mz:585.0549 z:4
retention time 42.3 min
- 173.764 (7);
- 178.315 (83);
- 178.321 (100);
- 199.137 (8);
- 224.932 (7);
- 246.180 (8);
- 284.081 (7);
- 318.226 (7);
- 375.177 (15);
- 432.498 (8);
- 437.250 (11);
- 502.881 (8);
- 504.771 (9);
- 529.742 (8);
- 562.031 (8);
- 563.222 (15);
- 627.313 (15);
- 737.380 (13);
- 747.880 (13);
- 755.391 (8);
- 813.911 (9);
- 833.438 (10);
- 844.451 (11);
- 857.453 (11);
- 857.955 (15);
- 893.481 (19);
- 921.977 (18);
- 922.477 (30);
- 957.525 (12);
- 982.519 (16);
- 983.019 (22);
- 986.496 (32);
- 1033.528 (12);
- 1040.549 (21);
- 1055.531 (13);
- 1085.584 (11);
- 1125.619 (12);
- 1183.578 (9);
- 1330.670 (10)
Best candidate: GYHKPIMLAGGMGNIREEHVK, probability 99%
Molecular formula: C102H165N31O28S2
Calculated mass: 2336.1882 Da
Precursor mass error: +1.0 ppm
Backbone bonds with an ion: 10 of 20
Residues whose order the peaks leave open: Y2-H3, K4-M7, A9-G10, G11-G13, N14-R16, V20-K21
Fragment matches:
y2 246.180
c3 375.177
z8++ 504.771
z11++ 627.313
z14++ 747.880
z20+++ 755.391
c7 844.451
c16++ 857.453
c16++ isotope 857.955
y7-NH3 893.481
c17++ 921.977
c17++ isotope 922.477
c8 957.525
z18++ 982.519
z18++ isotope 983.019
c18++ 986.496
c10 1085.584
c13 1330.670

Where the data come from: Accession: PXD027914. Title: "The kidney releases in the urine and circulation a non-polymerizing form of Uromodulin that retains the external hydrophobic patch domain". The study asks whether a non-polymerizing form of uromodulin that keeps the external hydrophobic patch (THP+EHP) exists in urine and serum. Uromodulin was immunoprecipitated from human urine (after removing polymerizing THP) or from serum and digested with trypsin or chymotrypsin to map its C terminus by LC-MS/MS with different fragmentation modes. The proteins were cleaved with trypsin. Dissociation method: EThcD.